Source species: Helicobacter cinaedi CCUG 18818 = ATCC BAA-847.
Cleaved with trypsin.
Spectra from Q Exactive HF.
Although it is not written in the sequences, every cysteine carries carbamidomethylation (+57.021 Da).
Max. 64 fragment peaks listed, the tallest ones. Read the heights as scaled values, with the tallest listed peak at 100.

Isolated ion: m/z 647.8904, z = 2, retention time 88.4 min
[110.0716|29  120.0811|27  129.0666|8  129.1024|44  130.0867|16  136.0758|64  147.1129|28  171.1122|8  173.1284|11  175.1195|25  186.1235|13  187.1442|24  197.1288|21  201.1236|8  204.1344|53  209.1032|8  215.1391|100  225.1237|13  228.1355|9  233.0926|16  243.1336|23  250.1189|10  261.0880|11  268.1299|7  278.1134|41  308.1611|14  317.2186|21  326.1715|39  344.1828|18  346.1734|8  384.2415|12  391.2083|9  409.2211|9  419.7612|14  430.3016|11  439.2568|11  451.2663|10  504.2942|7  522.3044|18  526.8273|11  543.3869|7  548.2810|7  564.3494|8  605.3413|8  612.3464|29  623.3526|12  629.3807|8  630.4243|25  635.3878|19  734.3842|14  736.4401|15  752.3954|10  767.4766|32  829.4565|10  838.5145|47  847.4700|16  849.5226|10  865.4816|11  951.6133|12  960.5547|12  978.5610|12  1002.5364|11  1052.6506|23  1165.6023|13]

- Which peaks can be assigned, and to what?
  147.1129 [y1 +K] | 204.1344 [y2 +G] | 317.2186 [y3 +L] | 430.3016 [y4 +L] | 543.3869 [y5 +L] | 630.4243 [y6 +S] | 767.4766 [y7 +H] | 384.2415 [y7++] | 838.5145 [y8 +A] | 419.7612 [y8++] | 1052.6506 [y10 +TI] | 526.8273 [y10++] | 243.1336 [b2 +EI] | 344.1828 [b3 +T] | 752.3954 [b7] | 865.4816 [b8 +L] | 978.5610 [b9 +L] | 129.1024 [y1-H2O] | 130.0867 [y1-NH3] | 186.1235 [y2-H2O] | 225.1237 [b2-H2O] | 326.1715 [b3-H2O] | 439.2568 [b4-H2O] | 734.3842 [b7-H2O] | 847.4700 [b8-H2O] | 960.5547 [b9-H2O] | 215.1391 [a2] | 171.1122 [internal LG] | 173.1284 [internal SL-CO] | 201.1236 [internal SL] | 209.1032 [internal AH] | 409.2211 [internal IAHS] | 451.2663 [internal HSLL] | 110.0716 [imm. H]

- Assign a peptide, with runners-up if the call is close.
  EITIAHSLLLGK [near certain]

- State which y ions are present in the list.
  y1, y2, y3, y4, y5, y6, y7, y8 and y10.

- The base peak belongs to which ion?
  Peak m/z 215.1391 -> a2: the first 2 residues (EI), charge 1+, minus CO.

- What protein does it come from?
  DUF1882 domain-containing protein (HCBAA847_1122, A0AAI8MN57), residues 57 to 68 (not unique: other genes encoding it, 1).

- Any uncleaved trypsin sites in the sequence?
  No missed sites.